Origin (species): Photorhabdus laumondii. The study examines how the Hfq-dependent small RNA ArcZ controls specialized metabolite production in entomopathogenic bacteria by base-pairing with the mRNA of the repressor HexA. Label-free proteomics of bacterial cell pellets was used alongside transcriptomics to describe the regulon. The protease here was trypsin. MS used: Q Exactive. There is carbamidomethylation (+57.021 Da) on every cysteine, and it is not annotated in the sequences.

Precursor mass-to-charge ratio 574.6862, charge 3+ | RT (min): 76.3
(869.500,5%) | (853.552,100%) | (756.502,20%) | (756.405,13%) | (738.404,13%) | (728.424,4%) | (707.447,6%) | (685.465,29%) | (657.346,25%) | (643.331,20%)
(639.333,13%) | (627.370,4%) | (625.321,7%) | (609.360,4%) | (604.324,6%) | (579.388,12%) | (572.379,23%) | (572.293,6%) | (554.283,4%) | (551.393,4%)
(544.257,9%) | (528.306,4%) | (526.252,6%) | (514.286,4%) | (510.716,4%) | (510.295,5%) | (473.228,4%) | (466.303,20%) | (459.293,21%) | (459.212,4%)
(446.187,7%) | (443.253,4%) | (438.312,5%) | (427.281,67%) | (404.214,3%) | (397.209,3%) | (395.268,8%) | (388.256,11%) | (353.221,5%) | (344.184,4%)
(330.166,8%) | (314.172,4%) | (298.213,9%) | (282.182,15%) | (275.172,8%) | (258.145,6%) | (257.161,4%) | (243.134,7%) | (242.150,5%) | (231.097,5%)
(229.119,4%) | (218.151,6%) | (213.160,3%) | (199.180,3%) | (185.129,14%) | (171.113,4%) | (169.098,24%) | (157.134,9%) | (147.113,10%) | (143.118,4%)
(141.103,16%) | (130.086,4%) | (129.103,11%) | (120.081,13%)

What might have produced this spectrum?
LALETEVIPALLALQK (confidence 99%)

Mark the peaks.
y1-H2O (129.10), y1-NH3 (130.09), int(PA-CO) (141.10), y1 (147.11), a2 (157.13), int(PA) (169.10), b2 (185.13), int(VI) (213.16), int(EV) (229.12), int(ET) (231.10), int(LQ) (242.15), int(LE) (243.13), y2-H2O (257.16), y2-NH3 (258.15), y2 (275.17), int(IPA) (282.18), b3 (298.21), int(ALE) (314.17), int(TEV) (330.17), int(LET) (344.18), y3 (388.26), int(IPAL) (395.27), y8++ (427.28), int(TEVI) (443.25), int(ETEV) (459.21), y4 (459.29), int(PALLA) (466.30), int(LETE) (473.23), b5-H2O (510.30), b5 (528.31), y5 (572.38), int(PALLAL) (579.39), b6-H2O (639.33), b6 (657.35), y6 (685.47), b7-H2O (738.40), y7 (756.50), y8 (853.55), b8 (869.50)

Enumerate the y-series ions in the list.
y1, y2, y3, y4, y5, y6, y7 and y8.

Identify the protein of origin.
Histidine biosynthesis bifunctional protein HisB (hisB, Q7N6I2), residues 30 to 45.

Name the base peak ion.
The peak at m/z 853.552 comes from y8, that is, the last 8 residues (PALLALQK), charge 1+.